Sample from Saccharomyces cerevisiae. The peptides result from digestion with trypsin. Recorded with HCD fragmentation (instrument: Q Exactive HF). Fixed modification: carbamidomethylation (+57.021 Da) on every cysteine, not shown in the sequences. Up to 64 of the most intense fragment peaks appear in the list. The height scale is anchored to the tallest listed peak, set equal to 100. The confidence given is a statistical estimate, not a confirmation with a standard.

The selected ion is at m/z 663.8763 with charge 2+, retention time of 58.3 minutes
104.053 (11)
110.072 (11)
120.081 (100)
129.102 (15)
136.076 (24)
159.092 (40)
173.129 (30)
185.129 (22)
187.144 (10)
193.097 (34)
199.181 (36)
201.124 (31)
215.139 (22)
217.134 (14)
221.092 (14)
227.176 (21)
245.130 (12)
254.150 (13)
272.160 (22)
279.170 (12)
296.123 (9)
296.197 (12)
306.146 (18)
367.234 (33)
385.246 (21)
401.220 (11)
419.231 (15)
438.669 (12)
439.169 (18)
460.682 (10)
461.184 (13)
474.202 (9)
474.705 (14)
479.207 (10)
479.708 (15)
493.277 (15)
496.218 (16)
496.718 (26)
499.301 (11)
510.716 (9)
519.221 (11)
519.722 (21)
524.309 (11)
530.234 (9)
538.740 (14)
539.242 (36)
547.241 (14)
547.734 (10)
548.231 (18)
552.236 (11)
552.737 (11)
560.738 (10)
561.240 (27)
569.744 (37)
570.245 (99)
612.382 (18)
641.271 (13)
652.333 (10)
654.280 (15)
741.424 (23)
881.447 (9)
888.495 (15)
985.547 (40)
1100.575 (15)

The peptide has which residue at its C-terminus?
Arginine, symbol R.

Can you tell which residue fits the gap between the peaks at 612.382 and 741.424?
The peaks are 129.042 apart, matching glutamate (E) with residue mass 129.043.

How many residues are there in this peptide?
11 residues long.

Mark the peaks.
{"499.301": "y4", "612.382": "y5", "741.424": "y6", "888.495": "y7", "985.547": "y8", "493.277": "y8++", "1100.575": "y9", "227.176": "b2", "199.181": "a2", "120.081": "F immonium"}

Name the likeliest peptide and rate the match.
LLDPFELINPR
Match probability: 0.99
Competing matches: none

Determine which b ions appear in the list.
b2.

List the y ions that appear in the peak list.
y4, y5, y6, y7, y8 and y9.

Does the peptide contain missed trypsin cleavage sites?
No missed sites.

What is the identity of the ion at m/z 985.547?
Identity of m/z 985.547: y8 - the last 8 residues (PFELINPR), charge 1+.